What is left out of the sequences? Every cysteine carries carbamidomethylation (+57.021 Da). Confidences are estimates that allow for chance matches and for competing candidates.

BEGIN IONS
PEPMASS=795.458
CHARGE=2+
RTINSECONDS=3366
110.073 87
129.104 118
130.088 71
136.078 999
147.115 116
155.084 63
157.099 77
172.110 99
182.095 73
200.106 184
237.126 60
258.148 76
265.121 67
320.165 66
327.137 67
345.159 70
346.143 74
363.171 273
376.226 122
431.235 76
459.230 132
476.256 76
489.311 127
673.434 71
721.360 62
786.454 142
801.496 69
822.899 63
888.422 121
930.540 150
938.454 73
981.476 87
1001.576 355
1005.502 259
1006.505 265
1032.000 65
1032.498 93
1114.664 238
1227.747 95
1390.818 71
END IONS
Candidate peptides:
  QAYLLAEQAILGTAK (0.99)
Theoretical neutral mass: 1588.8825 Da
Explained intensity: 68%
Bonds covered: 10 of 14
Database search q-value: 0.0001
Source protein: Pyrroline-5-carboxylate reductase (proC, A0AAW9JUV1)
Residues whose order the peaks leave open: Q1-A2, A9-I10, G12-A14
Fragment assignments: 129.10 [y1-18], 130.09 [y1-17], 136.08 [Y immonium], 147.12 [y1], 172.11 [a2], 182.10 [b2-18], 200.11 [b2], 345.16 [b3-18], 346.14 [b3-17], 363.17 [b3], 376.23 [y4], 459.23 [b4-17], 476.26 [b4], 489.31 [y5], 673.43 [y7], 786.45 [prec-18^2], 801.50 [y8], 930.54 [y9], 1001.58 [y10], 1114.66 [y11], 1227.75 [y12], 1390.82 [y13]

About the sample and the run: Recorded for this sample: material: bacterial cells; medium: meat simulation medium; time: exponential growth phase. The proteins were cleaved with trypsin. Acquired on Q Exactive HF-X with HCD.